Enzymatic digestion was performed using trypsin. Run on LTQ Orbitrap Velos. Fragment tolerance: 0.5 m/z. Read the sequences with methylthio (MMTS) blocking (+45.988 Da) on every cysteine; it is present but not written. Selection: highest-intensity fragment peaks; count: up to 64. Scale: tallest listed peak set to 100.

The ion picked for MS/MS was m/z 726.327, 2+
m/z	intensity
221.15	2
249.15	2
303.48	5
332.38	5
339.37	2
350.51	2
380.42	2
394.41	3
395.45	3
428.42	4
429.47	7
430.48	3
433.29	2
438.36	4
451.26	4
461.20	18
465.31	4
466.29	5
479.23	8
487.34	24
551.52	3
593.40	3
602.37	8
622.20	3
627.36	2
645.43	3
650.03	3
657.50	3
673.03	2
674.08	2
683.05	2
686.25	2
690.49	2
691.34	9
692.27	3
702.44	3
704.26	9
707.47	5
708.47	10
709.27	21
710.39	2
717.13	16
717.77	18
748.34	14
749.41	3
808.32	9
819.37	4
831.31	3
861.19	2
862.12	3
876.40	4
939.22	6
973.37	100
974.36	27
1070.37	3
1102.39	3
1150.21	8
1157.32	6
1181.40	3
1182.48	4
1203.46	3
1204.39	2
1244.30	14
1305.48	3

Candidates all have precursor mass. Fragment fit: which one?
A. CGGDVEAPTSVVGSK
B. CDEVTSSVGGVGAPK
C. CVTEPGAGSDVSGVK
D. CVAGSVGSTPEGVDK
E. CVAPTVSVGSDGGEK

CVTEPGAGSDVSGVK (C). Matching b and y ions: 5 for A, 3 for B, 17 for C, 6 for D and 6 for E.

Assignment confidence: 99%
Marked peaks:
973.37 → y11
974.36 → y11 13C
487.34 → y11^2
461.20 → b4-18
717.13 → precursor-18^2
748.34 → y8
691.34 → y7
704.26 → b7
602.37 → y13^2
479.23 → b4
876.40 → y10
819.37 → y9
451.26 → a4
1305.48 → b14
692.27 → y7 13C
1203.46 → y13
749.41 → y8 13C
249.15 → b2
686.25 → b7-18
1204.39 → y13 13C
221.15 → a2